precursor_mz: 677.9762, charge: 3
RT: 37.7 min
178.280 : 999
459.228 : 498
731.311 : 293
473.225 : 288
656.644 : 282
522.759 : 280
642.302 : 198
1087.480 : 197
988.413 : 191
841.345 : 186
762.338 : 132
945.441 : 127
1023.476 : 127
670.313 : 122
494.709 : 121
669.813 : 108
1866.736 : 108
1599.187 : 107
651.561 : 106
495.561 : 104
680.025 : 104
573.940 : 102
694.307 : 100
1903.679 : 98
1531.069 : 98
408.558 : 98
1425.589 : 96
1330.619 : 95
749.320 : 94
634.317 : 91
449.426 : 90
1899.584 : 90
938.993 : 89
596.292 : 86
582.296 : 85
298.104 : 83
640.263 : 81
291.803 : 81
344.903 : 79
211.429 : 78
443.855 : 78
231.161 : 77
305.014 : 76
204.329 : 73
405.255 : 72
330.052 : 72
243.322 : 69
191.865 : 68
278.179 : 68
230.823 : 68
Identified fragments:
mz,ion
694.307,y6
841.345,y7 +M[Oxidation]
988.413,y8 +F
494.709,y8++
1087.480,y9 +V
642.302,y11++ +PV
298.104,b3 +[Gln->pyro-Glu]-QAD
749.320,b7
945.441,b9 +PV
473.225,b9++
522.759,b10++ +V
596.292,b11++ +F
669.813,b12++ +M[Oxidation]
1023.476,y9-CH4SO
731.311,b7-H2O
656.644,precursor-CH4SO+++
670.313,b12++ isotope
Suggested sequence: [Gln->pyro-Glu]-QADEGKHPVVFM[Oxidation]AEDTMK
How sure: 90%
Mods: cyclisation to pyroglutamate on the N-terminus and oxidation on M12
Monoisotopic mass: 2030.9078 Da
Precursor mass error: -0.5 ppm
Explained intensity: 41%
Backbone bonds with an ion: 6 of 17
Protein match: Putative phosphatase YkrA (ykrA, Q45494)
Stretches of unproven order: Q1-D3, E4-H7, P8-V9, A13-K18

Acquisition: Derived from Bacillus subtilis subsp. subtilis str. 168. Sample details: strain: 168; material: cells, soluble proteome; treatment: in-cell crosslinking with DSSO; extract: crosslinked peptides enriched by cation exchange and size exclusion chromatography. Cleaved with trypsin. Spectra were acquired on Orbitrap Fusion Lumos.